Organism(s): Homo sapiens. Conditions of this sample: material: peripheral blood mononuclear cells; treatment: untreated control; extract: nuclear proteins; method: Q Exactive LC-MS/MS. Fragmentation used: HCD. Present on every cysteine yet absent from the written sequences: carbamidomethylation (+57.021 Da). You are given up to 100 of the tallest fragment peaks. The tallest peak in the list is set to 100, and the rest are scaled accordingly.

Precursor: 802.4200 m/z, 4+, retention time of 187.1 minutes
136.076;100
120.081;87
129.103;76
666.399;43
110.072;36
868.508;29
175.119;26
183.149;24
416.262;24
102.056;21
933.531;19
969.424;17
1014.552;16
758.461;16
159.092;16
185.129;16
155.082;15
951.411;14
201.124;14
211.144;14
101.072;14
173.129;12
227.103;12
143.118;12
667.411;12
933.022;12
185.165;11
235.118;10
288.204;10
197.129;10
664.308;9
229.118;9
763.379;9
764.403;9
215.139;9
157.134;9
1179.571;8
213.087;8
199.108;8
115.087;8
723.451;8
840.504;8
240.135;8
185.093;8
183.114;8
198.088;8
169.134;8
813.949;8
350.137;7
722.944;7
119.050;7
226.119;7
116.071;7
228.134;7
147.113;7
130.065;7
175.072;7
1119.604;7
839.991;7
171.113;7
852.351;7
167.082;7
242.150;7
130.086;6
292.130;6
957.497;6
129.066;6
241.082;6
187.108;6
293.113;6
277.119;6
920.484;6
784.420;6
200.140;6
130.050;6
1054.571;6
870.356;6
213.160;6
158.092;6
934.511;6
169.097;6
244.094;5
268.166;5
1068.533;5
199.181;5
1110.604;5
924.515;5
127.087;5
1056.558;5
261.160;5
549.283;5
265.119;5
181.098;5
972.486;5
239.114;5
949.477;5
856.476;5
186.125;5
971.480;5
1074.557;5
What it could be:
- DSGDGVTHTVPIYEGYALPHAILRLDLAGR 0.90
Mass error: -0.3 ppm; Cleavages seen: 11 of 29; Measured neutral mass: 3205.651 Da; Residues the ladder does not order: D1-T9, P11-I12, P19-D26, L27-G29
Fragment ions: 102.056 [immonium E]; 110.072 [immonium H]; 136.076 [immonium Y]; 158.092 [y1-17]; 175.072 [a2]; 175.119 [y1]; 242.150 [int LAG]; 292.130 [int GYA]; 350.137 [int YEG]; 416.262 [y4]; 666.399 [y12^2]; 722.944 [y13^2]; 723.451 [y13^2 iso1]; 758.461 [y14^2]; 839.991 [y15^2]; 852.351 [b9-18]; 868.508 [y16^2]; 870.356 [b9]; 924.515 [y17-17^2]; 933.022 [y17^2]; 933.531 [y17^2 iso1]; 951.411 [b10-18]; 969.424 [b10]; 1014.552 [y18^2]; 1110.604 [y20-18^2]; 1119.604 [y20^2]; 1179.571 [b12]